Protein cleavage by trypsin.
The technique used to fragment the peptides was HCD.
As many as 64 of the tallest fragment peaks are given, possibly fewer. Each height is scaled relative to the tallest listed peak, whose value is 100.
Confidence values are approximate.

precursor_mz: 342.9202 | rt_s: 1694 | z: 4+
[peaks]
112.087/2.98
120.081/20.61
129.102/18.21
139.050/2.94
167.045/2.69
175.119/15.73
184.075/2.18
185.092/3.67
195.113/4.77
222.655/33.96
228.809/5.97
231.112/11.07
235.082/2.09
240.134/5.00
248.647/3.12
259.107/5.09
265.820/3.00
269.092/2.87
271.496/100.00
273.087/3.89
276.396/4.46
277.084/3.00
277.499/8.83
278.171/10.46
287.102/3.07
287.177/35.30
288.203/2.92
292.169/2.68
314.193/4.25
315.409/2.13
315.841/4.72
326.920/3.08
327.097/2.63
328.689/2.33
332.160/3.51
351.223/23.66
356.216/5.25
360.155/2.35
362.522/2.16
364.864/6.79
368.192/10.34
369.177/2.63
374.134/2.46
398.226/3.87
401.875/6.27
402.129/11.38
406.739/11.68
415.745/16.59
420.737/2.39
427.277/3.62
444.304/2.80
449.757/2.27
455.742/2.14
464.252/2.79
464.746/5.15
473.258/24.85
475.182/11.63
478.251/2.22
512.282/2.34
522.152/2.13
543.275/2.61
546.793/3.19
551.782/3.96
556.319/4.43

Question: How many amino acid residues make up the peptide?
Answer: 10 residues in total.

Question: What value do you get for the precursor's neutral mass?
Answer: 1367.652 Da [(m/z − 1.00728) × 4].

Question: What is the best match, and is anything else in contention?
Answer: M[Oxidation]EFDEKELRR
Certainty: 99%

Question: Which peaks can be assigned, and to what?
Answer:
287.18	y4++
222.66	y3++
473.26	y7++
351.22	y5++
120.08	F immonium
415.75	y6++
175.12	y1
406.74	y6-H2O++
475.18	b4-CH4SO
278.17	y4-H2O++
277.50	y6+++
364.86	y8+++
464.75	y7-NH3++
315.84	y7+++
556.32	y4-NH3
314.19	y2-NH3
427.28	y3-NH3
546.79	y8++
326.92	parent-CH4SO++++
277.08	b2
112.09	R-NH3 immonium
444.30	y3
464.25	y7-H2O++
360.16	b3-CH4SO

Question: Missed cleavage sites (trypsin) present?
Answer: Yes, 2: after K6 and R9.

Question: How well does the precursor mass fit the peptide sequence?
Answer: Referenced to the computed m/z of 342.9199, the error is +1.0 ppm.